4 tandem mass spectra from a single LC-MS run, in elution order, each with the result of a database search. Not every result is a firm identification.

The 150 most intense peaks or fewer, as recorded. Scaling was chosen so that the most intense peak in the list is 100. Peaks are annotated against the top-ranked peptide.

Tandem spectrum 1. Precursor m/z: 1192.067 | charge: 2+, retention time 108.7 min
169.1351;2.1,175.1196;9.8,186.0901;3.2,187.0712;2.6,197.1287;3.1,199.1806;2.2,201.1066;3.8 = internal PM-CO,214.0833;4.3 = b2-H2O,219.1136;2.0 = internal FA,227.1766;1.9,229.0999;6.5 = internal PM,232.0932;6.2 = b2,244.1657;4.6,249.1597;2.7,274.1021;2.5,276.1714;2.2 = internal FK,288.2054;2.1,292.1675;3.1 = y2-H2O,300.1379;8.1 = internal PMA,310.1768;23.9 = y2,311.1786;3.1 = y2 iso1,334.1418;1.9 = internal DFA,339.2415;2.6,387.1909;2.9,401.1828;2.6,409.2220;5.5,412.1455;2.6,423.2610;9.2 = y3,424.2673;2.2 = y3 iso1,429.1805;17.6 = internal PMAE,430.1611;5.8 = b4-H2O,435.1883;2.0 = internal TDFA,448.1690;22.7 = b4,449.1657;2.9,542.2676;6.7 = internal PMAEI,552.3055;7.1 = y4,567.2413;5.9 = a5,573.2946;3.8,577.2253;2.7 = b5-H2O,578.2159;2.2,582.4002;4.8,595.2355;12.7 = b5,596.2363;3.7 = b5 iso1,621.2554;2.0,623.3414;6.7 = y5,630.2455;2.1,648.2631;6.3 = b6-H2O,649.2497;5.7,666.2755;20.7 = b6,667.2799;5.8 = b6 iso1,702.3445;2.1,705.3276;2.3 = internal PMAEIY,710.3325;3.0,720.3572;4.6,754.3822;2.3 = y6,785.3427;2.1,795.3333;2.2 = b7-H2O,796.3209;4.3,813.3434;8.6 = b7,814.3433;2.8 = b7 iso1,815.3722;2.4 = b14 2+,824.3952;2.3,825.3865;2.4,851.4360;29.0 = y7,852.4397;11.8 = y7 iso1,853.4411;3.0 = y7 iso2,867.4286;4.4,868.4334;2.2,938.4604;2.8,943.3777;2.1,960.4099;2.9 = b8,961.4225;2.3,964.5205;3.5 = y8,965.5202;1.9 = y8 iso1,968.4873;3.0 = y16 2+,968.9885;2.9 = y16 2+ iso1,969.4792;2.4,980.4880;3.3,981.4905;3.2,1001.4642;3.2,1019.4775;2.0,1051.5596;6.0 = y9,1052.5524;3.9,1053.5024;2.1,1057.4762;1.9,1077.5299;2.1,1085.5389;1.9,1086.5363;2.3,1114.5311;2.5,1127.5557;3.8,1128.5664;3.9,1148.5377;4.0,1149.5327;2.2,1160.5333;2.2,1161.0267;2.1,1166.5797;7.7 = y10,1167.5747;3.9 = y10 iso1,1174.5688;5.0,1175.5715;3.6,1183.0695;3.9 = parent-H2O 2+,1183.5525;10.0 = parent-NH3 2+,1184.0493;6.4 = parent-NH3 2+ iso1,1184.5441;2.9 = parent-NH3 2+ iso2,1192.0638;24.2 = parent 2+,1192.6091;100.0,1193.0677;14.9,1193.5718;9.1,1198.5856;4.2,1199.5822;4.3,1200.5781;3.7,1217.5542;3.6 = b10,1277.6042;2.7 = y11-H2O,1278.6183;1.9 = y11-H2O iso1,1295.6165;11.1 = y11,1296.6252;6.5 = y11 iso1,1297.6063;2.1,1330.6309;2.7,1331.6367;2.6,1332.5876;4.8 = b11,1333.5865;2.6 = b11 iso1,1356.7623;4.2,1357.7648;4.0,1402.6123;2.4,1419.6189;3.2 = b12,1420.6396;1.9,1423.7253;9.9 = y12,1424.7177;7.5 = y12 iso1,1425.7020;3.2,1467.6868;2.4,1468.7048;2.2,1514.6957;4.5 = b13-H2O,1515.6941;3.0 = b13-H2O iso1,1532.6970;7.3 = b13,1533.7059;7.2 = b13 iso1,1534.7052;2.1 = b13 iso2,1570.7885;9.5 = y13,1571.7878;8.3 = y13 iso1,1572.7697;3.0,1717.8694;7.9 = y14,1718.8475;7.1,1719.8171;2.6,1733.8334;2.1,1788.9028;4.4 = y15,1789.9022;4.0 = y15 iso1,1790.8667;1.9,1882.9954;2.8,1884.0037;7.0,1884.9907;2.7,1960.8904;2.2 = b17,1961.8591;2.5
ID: [Carbamidomethyl]-SSTDFAFFKEDSLPMAEIYK
Match confidence: 65%
Lower-ranked matches: n/a

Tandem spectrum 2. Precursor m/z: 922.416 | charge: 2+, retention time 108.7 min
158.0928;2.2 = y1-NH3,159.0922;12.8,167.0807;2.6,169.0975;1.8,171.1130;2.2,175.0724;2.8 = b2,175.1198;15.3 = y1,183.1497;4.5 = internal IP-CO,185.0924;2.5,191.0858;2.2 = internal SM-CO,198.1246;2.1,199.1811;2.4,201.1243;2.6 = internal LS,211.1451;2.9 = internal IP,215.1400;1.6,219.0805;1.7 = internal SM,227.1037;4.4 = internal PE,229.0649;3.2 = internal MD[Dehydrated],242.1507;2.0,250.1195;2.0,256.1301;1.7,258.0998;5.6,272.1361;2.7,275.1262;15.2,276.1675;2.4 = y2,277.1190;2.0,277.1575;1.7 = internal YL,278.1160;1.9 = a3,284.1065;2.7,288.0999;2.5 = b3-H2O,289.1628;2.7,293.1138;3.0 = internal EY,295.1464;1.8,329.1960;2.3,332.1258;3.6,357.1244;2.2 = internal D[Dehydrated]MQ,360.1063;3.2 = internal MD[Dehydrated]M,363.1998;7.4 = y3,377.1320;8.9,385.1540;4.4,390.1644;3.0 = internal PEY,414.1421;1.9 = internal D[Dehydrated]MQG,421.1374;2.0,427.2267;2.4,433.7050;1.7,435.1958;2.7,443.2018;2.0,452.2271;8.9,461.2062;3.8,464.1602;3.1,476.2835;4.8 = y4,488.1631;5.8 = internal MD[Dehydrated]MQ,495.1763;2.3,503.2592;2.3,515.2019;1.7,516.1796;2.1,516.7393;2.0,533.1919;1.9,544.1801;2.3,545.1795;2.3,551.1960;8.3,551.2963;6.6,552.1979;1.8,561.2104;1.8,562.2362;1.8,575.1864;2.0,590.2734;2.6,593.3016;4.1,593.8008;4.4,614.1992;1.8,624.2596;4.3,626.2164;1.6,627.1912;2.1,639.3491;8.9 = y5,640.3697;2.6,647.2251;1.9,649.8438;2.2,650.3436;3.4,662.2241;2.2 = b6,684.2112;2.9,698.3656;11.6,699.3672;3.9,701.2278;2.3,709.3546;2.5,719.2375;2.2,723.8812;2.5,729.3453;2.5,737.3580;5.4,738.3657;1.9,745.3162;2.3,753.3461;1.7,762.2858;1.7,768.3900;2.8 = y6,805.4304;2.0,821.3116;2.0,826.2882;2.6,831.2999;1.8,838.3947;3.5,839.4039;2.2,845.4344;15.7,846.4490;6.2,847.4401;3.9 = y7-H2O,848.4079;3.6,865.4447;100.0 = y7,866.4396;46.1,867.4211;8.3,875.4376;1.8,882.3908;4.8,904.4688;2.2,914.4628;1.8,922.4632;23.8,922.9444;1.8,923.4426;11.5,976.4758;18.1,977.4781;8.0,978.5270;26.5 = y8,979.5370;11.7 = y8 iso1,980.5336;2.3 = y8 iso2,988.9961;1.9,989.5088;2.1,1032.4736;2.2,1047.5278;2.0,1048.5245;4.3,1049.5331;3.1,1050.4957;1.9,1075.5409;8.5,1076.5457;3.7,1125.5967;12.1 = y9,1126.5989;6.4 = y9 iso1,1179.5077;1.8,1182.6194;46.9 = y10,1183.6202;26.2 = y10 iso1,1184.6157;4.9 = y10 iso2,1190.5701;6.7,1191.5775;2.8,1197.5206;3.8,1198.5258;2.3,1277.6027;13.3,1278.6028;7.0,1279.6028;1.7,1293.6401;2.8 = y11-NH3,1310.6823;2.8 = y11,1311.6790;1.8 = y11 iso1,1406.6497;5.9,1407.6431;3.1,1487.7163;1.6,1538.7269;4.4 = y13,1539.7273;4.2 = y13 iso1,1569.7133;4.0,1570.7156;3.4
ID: SSMD[Dehydrated]MQGFIPEYLSTR
Match confidence: 70%
Lower-ranked matches: n/a

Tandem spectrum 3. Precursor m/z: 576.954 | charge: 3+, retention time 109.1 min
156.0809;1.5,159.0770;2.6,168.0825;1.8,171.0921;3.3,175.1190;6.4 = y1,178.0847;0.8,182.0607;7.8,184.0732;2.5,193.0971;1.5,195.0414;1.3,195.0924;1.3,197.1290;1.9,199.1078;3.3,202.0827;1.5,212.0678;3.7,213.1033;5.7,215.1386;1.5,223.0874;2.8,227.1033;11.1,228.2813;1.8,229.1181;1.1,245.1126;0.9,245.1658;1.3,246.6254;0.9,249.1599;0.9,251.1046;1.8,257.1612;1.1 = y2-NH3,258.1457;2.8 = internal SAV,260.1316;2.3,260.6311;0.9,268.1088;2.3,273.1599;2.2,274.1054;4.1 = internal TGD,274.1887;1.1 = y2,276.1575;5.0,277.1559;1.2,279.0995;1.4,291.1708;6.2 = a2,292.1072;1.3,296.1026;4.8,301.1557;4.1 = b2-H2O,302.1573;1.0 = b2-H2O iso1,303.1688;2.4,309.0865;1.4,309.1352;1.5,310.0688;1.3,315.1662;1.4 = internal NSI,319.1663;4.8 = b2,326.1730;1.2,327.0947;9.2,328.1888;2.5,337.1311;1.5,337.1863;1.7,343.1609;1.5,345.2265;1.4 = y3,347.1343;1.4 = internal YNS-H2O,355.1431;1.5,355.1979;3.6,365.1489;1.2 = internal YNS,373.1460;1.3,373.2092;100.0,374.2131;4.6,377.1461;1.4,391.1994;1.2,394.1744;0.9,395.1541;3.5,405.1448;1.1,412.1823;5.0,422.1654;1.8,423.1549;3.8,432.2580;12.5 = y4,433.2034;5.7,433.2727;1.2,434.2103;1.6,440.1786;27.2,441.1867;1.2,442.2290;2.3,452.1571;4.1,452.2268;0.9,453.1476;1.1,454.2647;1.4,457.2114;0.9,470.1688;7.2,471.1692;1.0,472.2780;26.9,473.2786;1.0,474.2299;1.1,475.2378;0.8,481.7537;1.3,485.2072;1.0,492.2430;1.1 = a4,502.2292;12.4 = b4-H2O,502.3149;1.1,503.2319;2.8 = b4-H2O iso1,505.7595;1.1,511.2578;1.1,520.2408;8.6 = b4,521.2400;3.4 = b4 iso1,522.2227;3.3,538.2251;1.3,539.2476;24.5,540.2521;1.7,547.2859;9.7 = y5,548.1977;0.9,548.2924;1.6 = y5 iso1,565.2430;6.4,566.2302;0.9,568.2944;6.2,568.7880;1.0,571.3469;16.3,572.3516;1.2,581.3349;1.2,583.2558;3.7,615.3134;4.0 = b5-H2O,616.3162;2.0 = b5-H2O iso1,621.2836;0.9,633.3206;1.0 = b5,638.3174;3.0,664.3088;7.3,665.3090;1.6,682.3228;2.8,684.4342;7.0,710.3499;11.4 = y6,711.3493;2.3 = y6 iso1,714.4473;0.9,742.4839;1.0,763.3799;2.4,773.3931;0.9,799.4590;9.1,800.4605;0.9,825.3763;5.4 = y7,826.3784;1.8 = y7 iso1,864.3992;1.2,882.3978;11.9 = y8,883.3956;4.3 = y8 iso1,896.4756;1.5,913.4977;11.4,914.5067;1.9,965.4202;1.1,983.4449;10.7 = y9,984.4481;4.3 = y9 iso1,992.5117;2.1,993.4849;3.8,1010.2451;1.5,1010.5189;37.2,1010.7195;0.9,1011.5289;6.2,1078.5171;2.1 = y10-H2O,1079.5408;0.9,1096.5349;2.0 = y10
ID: [Acetyl]-LYNSILTGDYDSAVR
Match confidence: 85%
Lower-ranked matches: n/a
Calculated monoisotopic mass: 1727.8366 Da; Backbone bonds with an ion: 12 of 14; Order not shown by the fragments: L1-Y2, N3-S4

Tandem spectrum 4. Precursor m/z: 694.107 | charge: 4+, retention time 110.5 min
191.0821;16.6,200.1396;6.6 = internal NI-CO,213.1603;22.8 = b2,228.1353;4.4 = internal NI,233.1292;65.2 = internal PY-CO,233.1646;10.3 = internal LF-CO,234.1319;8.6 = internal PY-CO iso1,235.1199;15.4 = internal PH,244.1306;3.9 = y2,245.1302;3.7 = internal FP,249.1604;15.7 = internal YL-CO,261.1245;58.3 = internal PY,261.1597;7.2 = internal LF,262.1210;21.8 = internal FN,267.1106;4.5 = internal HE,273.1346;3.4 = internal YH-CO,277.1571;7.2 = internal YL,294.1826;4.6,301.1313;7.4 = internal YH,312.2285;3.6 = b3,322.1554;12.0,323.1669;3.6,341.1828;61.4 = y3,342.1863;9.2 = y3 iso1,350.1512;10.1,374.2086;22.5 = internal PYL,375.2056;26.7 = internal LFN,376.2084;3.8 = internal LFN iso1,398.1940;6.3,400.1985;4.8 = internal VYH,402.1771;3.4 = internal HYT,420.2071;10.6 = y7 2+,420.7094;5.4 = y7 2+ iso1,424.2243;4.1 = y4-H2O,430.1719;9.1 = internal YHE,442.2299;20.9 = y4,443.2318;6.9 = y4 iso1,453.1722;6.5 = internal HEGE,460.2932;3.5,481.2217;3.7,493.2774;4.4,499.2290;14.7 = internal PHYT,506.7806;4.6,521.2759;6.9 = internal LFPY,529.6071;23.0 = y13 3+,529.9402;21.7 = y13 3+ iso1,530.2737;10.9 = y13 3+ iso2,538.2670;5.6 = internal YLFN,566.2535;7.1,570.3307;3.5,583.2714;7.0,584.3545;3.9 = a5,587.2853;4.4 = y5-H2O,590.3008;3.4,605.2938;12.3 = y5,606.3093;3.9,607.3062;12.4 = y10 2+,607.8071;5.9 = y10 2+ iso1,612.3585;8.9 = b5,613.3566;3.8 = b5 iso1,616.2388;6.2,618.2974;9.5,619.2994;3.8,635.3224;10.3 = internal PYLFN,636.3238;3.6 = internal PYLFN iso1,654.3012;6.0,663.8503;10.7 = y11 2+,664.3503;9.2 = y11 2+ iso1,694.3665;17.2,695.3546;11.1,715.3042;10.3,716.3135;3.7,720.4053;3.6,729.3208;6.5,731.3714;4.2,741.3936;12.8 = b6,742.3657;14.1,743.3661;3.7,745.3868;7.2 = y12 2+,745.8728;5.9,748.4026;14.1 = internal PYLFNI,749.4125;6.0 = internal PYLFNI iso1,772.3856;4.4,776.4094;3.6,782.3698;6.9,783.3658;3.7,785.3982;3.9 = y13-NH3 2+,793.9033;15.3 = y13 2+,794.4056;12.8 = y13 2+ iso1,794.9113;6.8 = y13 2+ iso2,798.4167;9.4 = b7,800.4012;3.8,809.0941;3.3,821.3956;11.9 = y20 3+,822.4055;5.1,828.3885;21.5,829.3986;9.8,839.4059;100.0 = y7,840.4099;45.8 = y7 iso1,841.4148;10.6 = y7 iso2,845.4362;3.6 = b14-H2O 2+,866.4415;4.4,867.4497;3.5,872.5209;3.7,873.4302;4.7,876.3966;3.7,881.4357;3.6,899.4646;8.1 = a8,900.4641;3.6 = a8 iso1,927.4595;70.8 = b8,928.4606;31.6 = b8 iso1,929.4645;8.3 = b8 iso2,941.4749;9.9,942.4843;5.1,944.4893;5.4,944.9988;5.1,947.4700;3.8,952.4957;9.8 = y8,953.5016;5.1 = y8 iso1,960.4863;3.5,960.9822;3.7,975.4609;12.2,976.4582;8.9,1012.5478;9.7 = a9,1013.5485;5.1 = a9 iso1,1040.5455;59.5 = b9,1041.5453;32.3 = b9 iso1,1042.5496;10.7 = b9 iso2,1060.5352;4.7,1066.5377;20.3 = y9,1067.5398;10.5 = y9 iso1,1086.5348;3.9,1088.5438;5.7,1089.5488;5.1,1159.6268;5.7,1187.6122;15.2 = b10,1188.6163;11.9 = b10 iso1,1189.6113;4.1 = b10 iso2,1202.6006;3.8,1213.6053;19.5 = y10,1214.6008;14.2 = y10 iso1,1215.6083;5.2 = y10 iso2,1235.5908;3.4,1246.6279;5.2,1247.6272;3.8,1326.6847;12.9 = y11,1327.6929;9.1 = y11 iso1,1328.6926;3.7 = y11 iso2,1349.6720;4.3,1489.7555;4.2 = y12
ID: VLVYHEGELFPYLFNIPHYTPD[Dehydrated]K
Match confidence: 90%
Lower-ranked matches: n/a
Calculated monoisotopic mass: 2772.3952 Da; Backbone bonds with an ion: 18 of 22; Order not shown by the fragments: V1-L2, Y4-H5, P17-H18, D22-K23

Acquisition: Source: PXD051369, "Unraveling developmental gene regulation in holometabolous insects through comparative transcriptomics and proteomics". Taxonomy: Bombyx mori. Sample details: material: whole animal; time: pupa, day 3 post-pupation; stage: pupa. Enzyme: trypsin. MS2 spectra: HCD, acquired on Orbitrap Exploris 480.